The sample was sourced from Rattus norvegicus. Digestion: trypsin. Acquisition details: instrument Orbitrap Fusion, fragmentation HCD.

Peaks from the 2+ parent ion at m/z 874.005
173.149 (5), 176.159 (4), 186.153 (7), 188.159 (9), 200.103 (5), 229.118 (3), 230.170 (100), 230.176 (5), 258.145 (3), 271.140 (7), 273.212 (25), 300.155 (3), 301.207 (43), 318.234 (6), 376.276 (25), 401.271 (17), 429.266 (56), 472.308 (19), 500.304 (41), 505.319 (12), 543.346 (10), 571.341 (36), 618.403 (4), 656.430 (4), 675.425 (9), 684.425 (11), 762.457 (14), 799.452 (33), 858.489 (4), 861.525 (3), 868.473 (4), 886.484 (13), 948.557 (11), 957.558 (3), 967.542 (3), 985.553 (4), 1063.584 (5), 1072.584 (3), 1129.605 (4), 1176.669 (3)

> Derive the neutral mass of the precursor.
From (m/z − 1.00728) × 2 we get 1745.995 Da.

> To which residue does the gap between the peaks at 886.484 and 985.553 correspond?
They sit 99.069 apart, and that matches valine (V) (residue mass 99.068).

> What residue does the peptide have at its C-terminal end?
K = lysine.

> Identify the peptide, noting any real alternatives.
[TMT6plex]-AQAALDSVSGLEK[TMT6plex] - almost certain

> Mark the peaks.
intact tag 230.170, b2 429.266, b1 301.207, b3 500.304, b4 571.341, b6 799.452, y1 376.276, a1 273.212, a3 472.308, a2 401.271, y5 762.457, b7 886.484, y2 505.319, y7 948.557, b5 684.425, a4 543.346, y4 675.425, internal-QAA 271.140, y8 1063.584, internal-QA 200.103, b7-H2O 868.473, y3 618.403, b10 1129.605, a5 656.430, a7 858.489, b8 985.553, a8 957.558, y6 861.525, b9 1072.584, internal-ALD 300.155, internal-SGL 258.145, y9 1176.669, b8-H2O 967.542, internal-LD 229.118

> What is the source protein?
Huntingtin-interacting protein 1-related protein (Hip1r, Q99PW9), residues 672 to 684 (not unique: other genes encoding it, 1).

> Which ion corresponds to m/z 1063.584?
m/z 1063.584 is labelled y8, which refers to the last 8 residues (DSVSGLEK), charge 1+.